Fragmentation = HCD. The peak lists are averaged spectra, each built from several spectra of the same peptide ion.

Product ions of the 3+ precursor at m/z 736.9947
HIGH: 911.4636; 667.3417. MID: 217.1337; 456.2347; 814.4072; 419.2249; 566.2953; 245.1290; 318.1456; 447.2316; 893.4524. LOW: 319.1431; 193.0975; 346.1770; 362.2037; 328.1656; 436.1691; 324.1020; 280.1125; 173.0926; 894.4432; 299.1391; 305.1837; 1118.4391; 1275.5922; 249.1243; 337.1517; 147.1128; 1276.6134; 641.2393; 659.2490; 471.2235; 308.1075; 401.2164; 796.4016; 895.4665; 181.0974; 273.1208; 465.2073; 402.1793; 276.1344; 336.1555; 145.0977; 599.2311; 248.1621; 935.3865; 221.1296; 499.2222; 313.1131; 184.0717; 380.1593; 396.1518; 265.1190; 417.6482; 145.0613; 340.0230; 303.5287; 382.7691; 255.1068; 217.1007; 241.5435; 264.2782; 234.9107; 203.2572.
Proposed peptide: ATYYC(cam)FQGSGYPFTFGGGTK - 99%
Molecular formula: C103H137N23O30S | Calculated mass: 2207.9622 Da | Cleavages seen: 14 of 19
Fragment assignments: 911.4636 y9+; 667.3417 y7+; 217.1337 internal-PF-CO; 456.2347 y9++; 814.4072 y8+; 419.2249 y5+; 566.2953 y6+; 245.1290 internal-PF; 318.1456 b3-H2O+; 447.2316 y9-H2O++; 893.4524 y9-H2O+; 319.1431 internal-FGGG; 346.1770 internal-PFT; 362.2037 y4+; 328.1656 internal-PFT-H2O; 436.1691 internal-C(cam)FQ; 324.1020 internal-YC(cam); 280.1125 internal-C(cam)F-CO; 173.0926 b2+; 894.4432 y9-NH3+; 305.1837 y3+; 1275.5922 y13+; 249.1243 internal-FT; 147.1128 y1+; 1276.6134 y13+ 13C; 641.2393 b5-H2O+; 659.2490 b5+; 471.2235 a4+; 308.1075 internal-C(cam)F; 401.2164 y5-H2O+; 796.4016 y8-H2O+; 273.1208 internal-QGS; 465.2073 internal-GYPF; 276.1344 internal-FQ; 336.1555 b3+; 145.0977 a2+; 599.2311 internal-YC(cam)FQ; 248.1621 y2+; 221.1296 internal-FT-CO; 499.2222 b4+; 265.1190 internal-TY; 145.0613 internal-GS; 255.1068 internal-QGS-H2O